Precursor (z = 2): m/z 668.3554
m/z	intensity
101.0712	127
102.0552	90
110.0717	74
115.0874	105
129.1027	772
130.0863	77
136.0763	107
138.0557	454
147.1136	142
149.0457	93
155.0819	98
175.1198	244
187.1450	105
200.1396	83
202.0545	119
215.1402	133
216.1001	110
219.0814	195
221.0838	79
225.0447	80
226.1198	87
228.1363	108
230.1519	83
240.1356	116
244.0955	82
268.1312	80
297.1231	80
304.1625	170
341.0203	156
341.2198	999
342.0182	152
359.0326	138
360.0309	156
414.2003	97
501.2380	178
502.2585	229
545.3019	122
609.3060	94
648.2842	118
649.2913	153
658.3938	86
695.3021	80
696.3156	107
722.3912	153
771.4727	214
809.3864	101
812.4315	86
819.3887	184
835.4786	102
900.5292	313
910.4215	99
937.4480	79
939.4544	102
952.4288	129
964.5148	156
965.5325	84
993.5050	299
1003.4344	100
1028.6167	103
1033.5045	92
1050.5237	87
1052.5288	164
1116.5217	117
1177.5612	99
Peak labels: immonium E = 102.0552 | y1+ = 175.1198 | a2+ = 216.1001 | b2+ = 244.0955 | b4+ = 501.2380 | y5+ = 609.3060 | y6-CH4SO+ = 658.3938 | y6+ = 722.3912 | y7-CH4SO+ = 771.4727 | y7+ = 835.4786 | y8+ = 964.5148 | y9-CH4SO+ = 1028.6167
Suggested sequence: NEKELLSTVM(+15.99)R
Probability: 0.90
Other possibilities: none found
Modifications: oxidation on M10 | Molecular formula: C55H98N16O20S | Calculated monoisotopic mass: 1334.6864 Da | Bonds covered: 6 of 10 | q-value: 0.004 | Residues whose order the peaks leave open: N1-E2, S7-M10

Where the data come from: Sample origin: Saccharomyces cerevisiae. Sample conditions: material: mitochondria; genotype: fmp40 deletion; method: Orbitrap Exploris 480, DDA positive mode. Digestion was done with trypsin. Tandem mass spectra were obtained by HCD.